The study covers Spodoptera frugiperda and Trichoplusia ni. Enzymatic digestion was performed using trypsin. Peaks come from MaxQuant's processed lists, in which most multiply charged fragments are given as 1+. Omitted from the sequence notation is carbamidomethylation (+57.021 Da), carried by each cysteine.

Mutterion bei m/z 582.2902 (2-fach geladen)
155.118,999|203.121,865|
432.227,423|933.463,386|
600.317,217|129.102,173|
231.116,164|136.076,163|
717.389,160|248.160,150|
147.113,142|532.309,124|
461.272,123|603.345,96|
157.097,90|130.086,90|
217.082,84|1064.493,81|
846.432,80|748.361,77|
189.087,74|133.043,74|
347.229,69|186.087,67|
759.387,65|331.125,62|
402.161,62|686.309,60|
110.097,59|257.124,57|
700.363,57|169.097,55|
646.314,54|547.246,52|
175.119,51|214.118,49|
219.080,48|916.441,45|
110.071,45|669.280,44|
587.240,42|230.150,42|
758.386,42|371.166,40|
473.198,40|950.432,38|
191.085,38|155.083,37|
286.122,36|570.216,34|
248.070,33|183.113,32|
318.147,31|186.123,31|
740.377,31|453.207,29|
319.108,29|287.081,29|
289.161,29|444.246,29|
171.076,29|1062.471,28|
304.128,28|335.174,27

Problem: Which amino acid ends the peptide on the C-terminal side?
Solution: Lysine, symbol K.

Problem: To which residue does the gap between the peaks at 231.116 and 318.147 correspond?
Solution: The gap comes to 87.031. The residue that fits is serine (S), residue mass 87.032.

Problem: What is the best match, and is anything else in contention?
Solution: VMSENAANVTK - near certain

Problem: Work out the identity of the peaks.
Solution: 147.113: y1, 248.160: y2, 347.229: y3, 461.272: y4, 532.309: y5, 603.345: y6, 717.389: y7, 846.432: y8, 933.463: y9, 231.116: b2, 318.147: b3, 129.102: y1-H2O, 130.086: y1-NH3, 230.150: y2-H2O, 444.246: y4-NH3, 700.363: y7-NH3, 916.441: y9-NH3, 203.121: a2, 186.087: int(NA), 186.123: int(NV-CO), 189.087: int(SE-CO), 191.085: int(MS-CO), 214.118: int(NV), 217.082: int(SE), 219.080: int(MS), 257.124: int(NAA), 331.125: int(SEN), 371.166: int(NAAN), 402.161: int(SENA)